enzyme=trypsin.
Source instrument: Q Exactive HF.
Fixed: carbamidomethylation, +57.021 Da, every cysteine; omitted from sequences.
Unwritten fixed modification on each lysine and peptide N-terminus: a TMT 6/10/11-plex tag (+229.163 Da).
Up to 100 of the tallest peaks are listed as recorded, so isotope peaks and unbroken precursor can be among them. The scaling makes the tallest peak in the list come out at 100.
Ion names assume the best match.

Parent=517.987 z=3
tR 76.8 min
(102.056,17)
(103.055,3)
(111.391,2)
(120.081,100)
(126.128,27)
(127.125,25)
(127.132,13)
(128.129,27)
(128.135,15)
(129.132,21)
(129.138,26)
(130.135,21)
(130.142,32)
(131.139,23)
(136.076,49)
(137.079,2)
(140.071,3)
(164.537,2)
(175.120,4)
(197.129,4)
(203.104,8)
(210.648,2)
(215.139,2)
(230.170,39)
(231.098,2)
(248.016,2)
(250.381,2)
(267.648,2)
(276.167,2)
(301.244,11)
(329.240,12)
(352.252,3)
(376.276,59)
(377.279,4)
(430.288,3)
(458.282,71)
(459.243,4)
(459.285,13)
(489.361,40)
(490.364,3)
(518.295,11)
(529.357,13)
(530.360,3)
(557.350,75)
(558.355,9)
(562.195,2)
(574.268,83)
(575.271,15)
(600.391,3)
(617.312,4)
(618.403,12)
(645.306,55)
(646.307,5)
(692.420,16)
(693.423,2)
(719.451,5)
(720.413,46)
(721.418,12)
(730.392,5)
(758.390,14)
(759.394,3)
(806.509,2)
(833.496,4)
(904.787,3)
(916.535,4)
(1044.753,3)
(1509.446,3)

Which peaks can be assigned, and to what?
102.056 immonium E, 126.128 reporter ion, 127.125 reporter ion, 127.132 reporter ion, 128.129 reporter ion, 128.135 reporter ion, 129.132 reporter ion, 129.138 reporter ion, 130.135 reporter ion, 130.142 reporter ion, 131.139 reporter ion, 136.076 immonium Y, 137.079 immonium Y isotope, 197.129 int. LT-18, 203.104 int. TE-28, 215.139 int. LT, 230.170 tag ion, 231.098 int. TE, 301.244 a1, 329.240 b1, 376.276 y1, 377.279 y1 isotope, 430.288 a2, 458.282 b2, 459.285 b2 isotope, 489.361 y2, 490.364 y2 isotope, 529.357 a3, 530.360 a3 isotope, 557.350 b3, 558.355 b3 isotope, 600.391 y3-18, 618.403 y3, 692.420 a4, 693.423 a4 isotope, 719.451 y4, 720.413 b4, 721.418 b4 isotope, 833.496 b5, 916.535 b6-18

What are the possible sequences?
VEVYLTELK (prob. 99%)

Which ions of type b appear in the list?
b1, b2, b3, b4 and b5.

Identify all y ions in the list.
y1, y2, y3 and y4.

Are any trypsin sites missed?
There are none.